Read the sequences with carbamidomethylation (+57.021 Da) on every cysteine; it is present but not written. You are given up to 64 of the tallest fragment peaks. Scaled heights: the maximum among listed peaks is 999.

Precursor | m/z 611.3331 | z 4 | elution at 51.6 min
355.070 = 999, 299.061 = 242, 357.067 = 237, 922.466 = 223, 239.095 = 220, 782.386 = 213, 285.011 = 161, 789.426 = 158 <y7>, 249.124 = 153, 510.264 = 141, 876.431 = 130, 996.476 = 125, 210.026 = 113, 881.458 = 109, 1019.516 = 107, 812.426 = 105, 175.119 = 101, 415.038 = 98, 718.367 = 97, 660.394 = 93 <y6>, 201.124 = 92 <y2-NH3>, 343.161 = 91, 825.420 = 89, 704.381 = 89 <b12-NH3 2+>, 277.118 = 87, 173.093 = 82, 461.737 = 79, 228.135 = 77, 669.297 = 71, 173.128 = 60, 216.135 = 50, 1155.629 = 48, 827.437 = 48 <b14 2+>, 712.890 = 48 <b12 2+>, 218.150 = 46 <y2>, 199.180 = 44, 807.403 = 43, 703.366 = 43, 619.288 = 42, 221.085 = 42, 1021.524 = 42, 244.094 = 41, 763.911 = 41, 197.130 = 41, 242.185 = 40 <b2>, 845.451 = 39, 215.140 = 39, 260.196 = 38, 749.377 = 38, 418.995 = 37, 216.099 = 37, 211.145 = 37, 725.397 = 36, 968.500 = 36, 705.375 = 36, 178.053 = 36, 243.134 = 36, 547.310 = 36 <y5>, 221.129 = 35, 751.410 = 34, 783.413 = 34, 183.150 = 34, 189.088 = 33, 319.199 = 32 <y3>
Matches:
1. LKAFDHRLIDQSTQEIVETAK (0.90)
Calculated mass: 2441.2914 Da | Mass error: +4.8 ppm | Matched intensity: 11% | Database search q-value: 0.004 | Observed mass: 2441.303 Da | Stretches of unproven order: L1-K2, A3-S12, T13-Q14, V17-E18, A20-K21

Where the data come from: Peptides were generated by digestion with trypsin. MS instrument: Q Exactive HF | fragmentation: HCD.